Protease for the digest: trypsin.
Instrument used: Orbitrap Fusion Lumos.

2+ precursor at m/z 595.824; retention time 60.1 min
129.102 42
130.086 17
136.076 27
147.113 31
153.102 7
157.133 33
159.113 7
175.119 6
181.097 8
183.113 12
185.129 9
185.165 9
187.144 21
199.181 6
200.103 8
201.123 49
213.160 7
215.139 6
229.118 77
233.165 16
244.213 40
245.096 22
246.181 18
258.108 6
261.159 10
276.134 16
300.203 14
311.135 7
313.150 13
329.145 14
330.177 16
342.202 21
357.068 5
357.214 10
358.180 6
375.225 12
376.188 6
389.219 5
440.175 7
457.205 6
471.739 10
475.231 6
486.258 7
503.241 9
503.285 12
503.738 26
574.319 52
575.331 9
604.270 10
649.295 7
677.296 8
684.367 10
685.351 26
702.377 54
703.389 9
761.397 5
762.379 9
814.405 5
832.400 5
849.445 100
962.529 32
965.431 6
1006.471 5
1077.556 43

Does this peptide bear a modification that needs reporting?
No, nothing to report.

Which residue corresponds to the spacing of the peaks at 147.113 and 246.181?
The interval measures 99.068 and matches valine (V), residue mass 99.068.

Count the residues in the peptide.
A total of 10 residues.

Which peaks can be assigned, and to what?
- 147.113: y1+
- 246.181: y2+
- 375.225: y3+
- 503.285: y4+
- 574.319: y5+
- 702.377: y6+
- 849.445: y7+
- 962.529: y8+
- 1077.556: y9+
- 229.118: b2+
- 342.202: b3+
- 129.102: y1-H2O+
- 130.086: y1-NH3+
- 357.214: y3-H2O+
- 486.258: y4-NH3+
- 684.367: y6-H2O+
- 685.351: y6-NH3+
- 201.123: a2+
- 200.103: QA internal
- 233.165: IF-CO internal
- 258.108: QE internal
- 261.159: IF internal
- 276.134: FQ internal
- 311.135: AQE-H2O internal
- 329.145: AQE internal
- 376.188: DIF internal
- 389.219: IFQ internal
- 457.205: QAQE internal
- 475.231: FQAQ internal

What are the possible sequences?
- IDIFQAQEVK | 99%